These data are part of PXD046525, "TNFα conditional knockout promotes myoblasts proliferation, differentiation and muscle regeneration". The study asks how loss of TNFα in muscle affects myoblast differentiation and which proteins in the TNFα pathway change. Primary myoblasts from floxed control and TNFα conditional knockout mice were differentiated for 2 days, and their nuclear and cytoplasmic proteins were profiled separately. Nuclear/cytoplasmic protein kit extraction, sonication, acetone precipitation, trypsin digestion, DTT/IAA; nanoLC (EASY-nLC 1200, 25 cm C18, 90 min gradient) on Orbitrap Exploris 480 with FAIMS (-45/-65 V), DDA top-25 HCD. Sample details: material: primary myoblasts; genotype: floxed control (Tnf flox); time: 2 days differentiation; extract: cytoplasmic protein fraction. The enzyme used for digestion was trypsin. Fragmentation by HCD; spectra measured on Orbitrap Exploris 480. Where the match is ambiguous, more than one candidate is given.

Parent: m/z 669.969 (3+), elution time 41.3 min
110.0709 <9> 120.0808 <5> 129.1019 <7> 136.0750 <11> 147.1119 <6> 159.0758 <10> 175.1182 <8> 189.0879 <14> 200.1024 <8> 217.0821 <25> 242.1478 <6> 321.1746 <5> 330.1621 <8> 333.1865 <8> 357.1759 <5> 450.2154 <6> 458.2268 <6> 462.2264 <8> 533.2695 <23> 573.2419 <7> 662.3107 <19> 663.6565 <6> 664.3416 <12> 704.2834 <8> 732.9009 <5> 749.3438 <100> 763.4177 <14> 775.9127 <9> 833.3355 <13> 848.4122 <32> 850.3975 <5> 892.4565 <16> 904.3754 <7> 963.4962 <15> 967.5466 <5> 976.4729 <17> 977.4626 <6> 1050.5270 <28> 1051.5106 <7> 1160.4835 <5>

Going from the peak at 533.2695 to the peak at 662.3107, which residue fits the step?
The step is 129.0412; glutamate (E) has residue mass 129.0426 and matches it.

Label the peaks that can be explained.
159.0758 [int SA], 175.1182 [y_1], 189.0879 [a_2], 200.1024 [int AQ], 217.0821 [b_2], 242.1478 [int LQ], 330.1621 [b_3], 333.1865 [y_3], 357.1759 [int LQD], 458.2268 [b_4], 462.2264 [y_4], 533.2695 [y_5], 573.2419 [b_5], 662.3107 [y_6], 704.2834 [b_6], 749.3438 [y_7], 833.3355 [b_7], 848.4122 [y_8], 904.3754 [b_8], 976.4729 [y_9], 1160.4835 [b_10]

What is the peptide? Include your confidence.
SELQDMEAQQVSEAESAR
Reliability: confident, 99%
Alternatives: none close

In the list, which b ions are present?
b2, b3, b4, b5, b6, b7, b8 and b10.

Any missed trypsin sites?
Zero missed sites.

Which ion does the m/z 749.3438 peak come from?
Ion: y_7. m/z: 749.3438. Corresponds to the last 7 residues (SEAESAR), charge 1+.

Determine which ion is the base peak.
It is y_7 at m/z 749.3438: the last 7 residues (SEAESAR), charge 1+.